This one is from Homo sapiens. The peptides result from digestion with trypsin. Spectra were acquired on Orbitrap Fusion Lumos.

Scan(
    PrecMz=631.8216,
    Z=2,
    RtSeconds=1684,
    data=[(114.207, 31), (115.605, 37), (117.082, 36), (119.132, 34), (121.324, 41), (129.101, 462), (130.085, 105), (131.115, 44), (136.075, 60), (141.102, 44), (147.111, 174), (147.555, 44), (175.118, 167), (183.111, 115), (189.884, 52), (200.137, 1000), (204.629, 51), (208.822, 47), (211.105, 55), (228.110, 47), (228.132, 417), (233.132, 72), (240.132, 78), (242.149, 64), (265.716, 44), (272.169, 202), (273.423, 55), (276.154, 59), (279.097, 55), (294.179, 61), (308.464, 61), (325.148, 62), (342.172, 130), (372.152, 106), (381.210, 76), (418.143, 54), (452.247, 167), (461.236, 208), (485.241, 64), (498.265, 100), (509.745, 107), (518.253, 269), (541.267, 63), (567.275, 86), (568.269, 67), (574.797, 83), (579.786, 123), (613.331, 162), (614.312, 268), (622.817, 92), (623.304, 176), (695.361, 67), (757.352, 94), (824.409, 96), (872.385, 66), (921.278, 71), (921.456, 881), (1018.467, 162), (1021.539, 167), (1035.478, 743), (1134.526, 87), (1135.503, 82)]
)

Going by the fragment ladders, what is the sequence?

From precursor m/z 631.8216 and charge 2+, the neutral mass comes to 1261.629 Da.

Beginning at water plus a proton (19.018), read the y ions from the C-terminus:
y1 147.111: +128.093 = K
y2 294.179: +147.068 = F
y3 381.210: +87.031 = S
y4 452.247: +71.037 = A
y5 567.275: +115.028 = D
y6 695.361: +128.086 = K
y7 824.409: +129.048 = E
y8 921.456: +97.047 = P
Last y ion to MH+: 341.18 = unidentified residues

b ladder, read from the N-terminal end, beginning with a proton (1.007):
b2 228.132: +227.125 = a gap that may be A + R, or L/I + N, or Q + V (this step gives no order)
b3 342.172: +114.040 = N
b5 568.269: +226.097 = a gap that may be E + P (this step gives no order)

So far the sequence reads (227.125 Da)NPEKDASFK, with masses in place of the unread parts.

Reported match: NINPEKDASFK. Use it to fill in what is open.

Gap 227.125 -> NI (227.127)
Whole peptide: calculated 1261.630 Da, measured 1261.629.

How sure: almost certain, 99%
Peak identities: y1 +K 147.111, y2 +F 294.179, y3 +S 381.210, y4 +A 452.247, y5 +D 567.275, y6 +K 695.361, y7 +E 824.409, y8 +P 921.456, y8^2+ 461.236, y9^2+ +N 518.253, y10^2+ +I 574.797, b2 +NI 228.132, b3 +N 342.172, b5 +PE 568.269, b9^2+ 485.241, y1-18 129.101, y1-17 130.085, y9-17 1018.467, y9-17^2+ 509.745, b2-17 211.105, b3-17 325.148, a2 200.137, prec-18^2+ 622.817, prec-17^2+ 623.304